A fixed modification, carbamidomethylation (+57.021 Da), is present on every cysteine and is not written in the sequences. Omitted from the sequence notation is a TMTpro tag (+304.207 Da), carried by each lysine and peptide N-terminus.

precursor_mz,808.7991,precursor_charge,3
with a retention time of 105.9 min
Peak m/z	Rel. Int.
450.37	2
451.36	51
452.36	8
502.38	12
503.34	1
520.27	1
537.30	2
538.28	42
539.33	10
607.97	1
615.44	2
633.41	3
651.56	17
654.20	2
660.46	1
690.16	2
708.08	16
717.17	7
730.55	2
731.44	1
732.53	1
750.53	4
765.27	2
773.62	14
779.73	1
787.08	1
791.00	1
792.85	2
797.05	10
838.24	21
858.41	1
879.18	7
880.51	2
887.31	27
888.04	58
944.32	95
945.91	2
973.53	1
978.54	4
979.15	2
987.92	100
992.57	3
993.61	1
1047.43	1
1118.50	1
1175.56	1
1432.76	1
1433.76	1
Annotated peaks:
mz,ion
987.92,b16 2+
944.32,b15 2+
451.36,y1
538.28,y2
887.31,b14 2+
838.24,b13 2+
651.56,y3 or b10-H2O 2+
708.08,b11-H2O 2+
773.62,b12 2+
502.38,a2
539.33,y2 M+1
452.36,y1 M+1
717.17,b11 2+
978.54,b16-H2O 2+
750.53,y4
992.57,y6
633.41,y3-H2O
993.61,y6 M+1
Hits:
1) PQSIQESTGSIIEVLSK (firm, 99%)
Theoretical neutral mass: 2423.3769 Da | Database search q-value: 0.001 | Protein match: Peroxisomal multifunctional enzyme type 2 (HSD17B4, P51659) | Protein positions: 285-301 | Protein's organism: Homo sapiens | Precursor neutral mass: 2423.375 Da

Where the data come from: The sample was prepared from Homo sapiens. Sample details: material: cultured cells; health: pancreatic ductal adenocarcinoma (KRAS mutant); extract: total peptides (global proteome); multiplexed conditions: SCH772984 1 uM vs vehicle (DMSO), 1 h and 24 h; fraction: 15. Protease for the digest: trypsin. Acquisition details: instrument Orbitrap Fusion Lumos, fragmentation CID. Fragment masses are of low resolution, good to about 0.5 m/z.